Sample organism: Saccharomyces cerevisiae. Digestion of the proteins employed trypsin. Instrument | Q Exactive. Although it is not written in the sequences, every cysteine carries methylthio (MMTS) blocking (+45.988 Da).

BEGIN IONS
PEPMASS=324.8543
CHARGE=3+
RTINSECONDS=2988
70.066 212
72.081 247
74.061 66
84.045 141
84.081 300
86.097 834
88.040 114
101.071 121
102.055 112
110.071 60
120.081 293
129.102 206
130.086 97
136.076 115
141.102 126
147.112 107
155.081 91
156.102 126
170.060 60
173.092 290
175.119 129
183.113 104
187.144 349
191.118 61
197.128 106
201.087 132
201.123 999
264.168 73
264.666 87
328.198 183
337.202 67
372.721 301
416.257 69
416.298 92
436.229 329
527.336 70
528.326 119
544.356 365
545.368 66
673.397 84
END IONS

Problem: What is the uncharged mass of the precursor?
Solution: Using (m/z − 1.00728) × 3, the mass is 971.541 Da.

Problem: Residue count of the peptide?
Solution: 8 residues in total.

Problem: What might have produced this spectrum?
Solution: DIAEQLRK
Conf.: 99%
Runners-up: none found

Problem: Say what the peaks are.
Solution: 147.112 -> y(1), 74.061 -> y(1) 2+, 416.298 -> y(3), 544.356 -> y(4), 673.397 -> y(5), 337.202 -> y(5) 2+, 372.721 -> y(6) 2+, 129.102 -> y(1)-H2O, 130.086 -> y(1)-NH3, 264.168 -> y(4)-NH3 2+, 328.198 -> y(5)-H2O 2+, 88.040 -> a(1), 201.123 -> a(2), 173.092 -> int(AE-CO), 201.087 -> int(AE), 84.045 -> immonium E-H2O, 84.081 -> immonium K-NH3, 86.097 -> immonium L/I, 101.071 -> immonium Q, 102.055 -> immonium E

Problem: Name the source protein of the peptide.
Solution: ERAD-associated E3 ubiquitin-protein ligase component HRD3 (HRD3, Q05787), residues 216 to 223.

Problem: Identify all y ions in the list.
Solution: y1, y3, y4, y5 and y6.